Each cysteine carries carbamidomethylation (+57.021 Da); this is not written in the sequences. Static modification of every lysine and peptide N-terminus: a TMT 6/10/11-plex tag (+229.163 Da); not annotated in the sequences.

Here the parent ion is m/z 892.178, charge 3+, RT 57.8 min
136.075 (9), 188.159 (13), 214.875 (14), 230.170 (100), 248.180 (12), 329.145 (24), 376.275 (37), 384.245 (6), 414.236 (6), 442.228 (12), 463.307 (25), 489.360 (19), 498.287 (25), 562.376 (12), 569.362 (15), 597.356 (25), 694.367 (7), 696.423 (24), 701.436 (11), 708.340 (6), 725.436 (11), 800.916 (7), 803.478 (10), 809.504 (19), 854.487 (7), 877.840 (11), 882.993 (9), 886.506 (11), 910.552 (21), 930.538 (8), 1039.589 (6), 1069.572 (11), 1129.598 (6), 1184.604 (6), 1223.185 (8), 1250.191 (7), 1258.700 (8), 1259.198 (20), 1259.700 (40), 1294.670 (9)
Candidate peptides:
#1 PGNVVLTPTILRDSQEYVSK, probability 99%
Modified residues: only the fixed ones; Calculated monoisotopic mass: 2673.5107 Da; Explained intensity: 61%; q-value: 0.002; Neutral mass: 2673.512 Da; Order taken from the database: P1-G2, P8-R12, S14-Q15
Fragment assignments: 136.075 immonium Y, 230.170 intact tag, 376.275 y1, 384.245 b2, 463.307 y2, 498.287 b3, 562.376 y3, 569.362 a4, 597.356 b4, 696.423 b5, 725.436 y4, 803.478 b13^2, 809.504 b6, 854.487 y5, 882.993 y13^2, 886.506 precursor-NH3^3, 910.552 b7, 1039.589 y16^2, 1069.572 y7, 1184.604 y8

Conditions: Cleavage enzyme: trypsin.